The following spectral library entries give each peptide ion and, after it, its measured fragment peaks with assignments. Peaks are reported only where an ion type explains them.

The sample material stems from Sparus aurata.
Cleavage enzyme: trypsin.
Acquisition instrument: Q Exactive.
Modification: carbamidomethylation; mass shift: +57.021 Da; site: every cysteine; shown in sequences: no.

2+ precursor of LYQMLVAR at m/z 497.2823
72.0811 327 imm V
84.0445 110 imm Q-NH3
86.0966 999 imm L/I
101.0709 147 imm Q
104.0528 24 imm M
136.0750 454 imm Y
175.1181 80 y1
185.1639 124 internal LV-CO
213.1586 41 internal LV
246.1545 46 y2
249.1583 221 a2
277.1529 42 b2
292.1273 24 internal YQ
345.2225 40 y3
458.3065 65 y4
589.3455 103 y5
700.3781 31 y6-NH3
717.4031 146 y6
880.4668 26 y7
Confidence in the match: very strong, 99%

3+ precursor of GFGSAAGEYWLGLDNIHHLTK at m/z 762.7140
159.0907 367 imm W
177.1011 999 a2
187.0702 71 internal GE
198.0860 135 internal GSA-H2O
201.1220 102 internal LD-CO
205.0958 394 b2
216.0965 81 internal GSA
229.1168 114 internal LD
248.1586 114 y2
251.1485 70 internal IH
258.1075 84 internal AGE
262.1168 141 b3
350.1321 93 internal GEY
350.1487 98 internal YW
361.2422 90 y3
498.3004 212 y4
574.3102 69 y10^2
635.3584 217 y5
723.8925 87 y12^2
805.4234 91 y13^2
822.3361 73 b9-H2O
862.4841 143 y7
898.4539 114 y15^2
933.9720 105 y16^2
977.5107 177 y8
1041.5160 80 y19^2
1090.5972 102 y9
1147.6147 732 y10
1260.6979 357 y11
1446.7764 165 y12
Confidence in the match: very strong, 99%

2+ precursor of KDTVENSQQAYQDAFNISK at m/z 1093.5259
173.1276 127 internal TV-CO
201.1225 136 internal TV
216.0966 135 internal SQ
226.1173 152 b2-H2O
234.1435 815 y2
244.1278 393 b2
262.1172 143 internal FN
315.1284 163 internal QDA
333.1536 138 internal AFN
345.1756 128 b3
347.2268 432 y3
416.2480 131 a4
444.2449 341 b4
461.2708 519 y4
573.2863 199 b5
608.3386 314 y5
679.3741 528 y6
687.3291 191 b6
781.3483 136 b14-NH3^2
794.4033 376 y7
902.4155 245 b8
922.4573 310 y8
1012.4568 203 b9-H2O
1030.4763 414 b9
1084.5066 364 parent-H2O^2
1085.5122 999 y9
1101.5125 321 b10
1156.5519 525 y10
1264.5737 219 b11
1267.6024 155 y11-NH3
1284.6176 193 y11
1285.6194 244 y11 13C
1392.6365 122 b12
1412.6782 139 y12
1499.7073 161 y13
1500.7013 207 y13 13C
1507.6555 243 b13
1578.7029 165 b14
1613.7491 175 y14
1614.7466 216 y14 13C
1725.7544 253 b15
1742.8073 197 y15
Confidence in the match: very strong, 99%

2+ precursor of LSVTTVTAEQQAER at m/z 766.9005
158.0918 44 y1-NH3
173.0908 118 internal TA
173.1277 128 a2
175.1181 227 y1
183.1121 71 b2-H2O
201.0862 55 internal AE
201.1224 293 b2
270.1436 96 internal SVT-H2O
282.1802 170 b3-H2O
288.1546 39 internal SVT
304.1608 67 y2
375.1968 61 y3
383.2272 80 b4-H2O
401.2377 70 b4
484.2735 46 b5-H2O
503.2538 54 y4
583.3425 42 b6-H2O
631.3105 139 y5
760.3539 257 y6
831.3900 295 y7
915.4127 58 y8-NH3
932.4380 999 y8
1031.5061 412 y9
1132.5531 424 y10
1233.6025 298 y11
Confidence in the match: very strong, 99%

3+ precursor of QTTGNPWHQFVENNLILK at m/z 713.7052
147.1123 999 y1
159.0761 217 internal TG
159.0911 371 imm W
187.1432 197 y3^2
200.1386 193 internal NL-CO
201.1225 396 internal VE-CO
202.1180 235 a2
212.1021 390 b2-H2O
213.0862 246 b2-NH3
219.1482 378 internal FV-CO
228.1333 218 internal NL
229.1175 241 internal VE
230.1124 316 b2
247.1432 274 internal FV
256.1436 167 internal PW-CO
260.1959 890 y2
266.1242 209 internal HQ
273.1182 425 internal TGN
284.1388 162 internal PW
342.1762 166 internal NNL
373.2793 280 y3
421.1966 221 internal PWH
484.2134 429 b5-H2O
516.7346 240 b9-H2O^2
549.2557 163 internal PWHQ
677.8743 487 y11^2
707.6969 291 parent-H2O^3
761.3445 188 b13-H2O^2
767.3415 246 b7-H2O
818.3650 559 b14-H2O^2
819.4421 549 y13^2
843.4904 582 y7
874.9074 202 b15-H2O^2
904.4042 204 b8-H2O
942.5609 423 y8
955.4987 253 y16^2
1089.6287 539 y9
1217.6843 387 y10
1354.7434 251 y11
1355.7465 265 y11 13C
Confidence in the match: very strong, 99%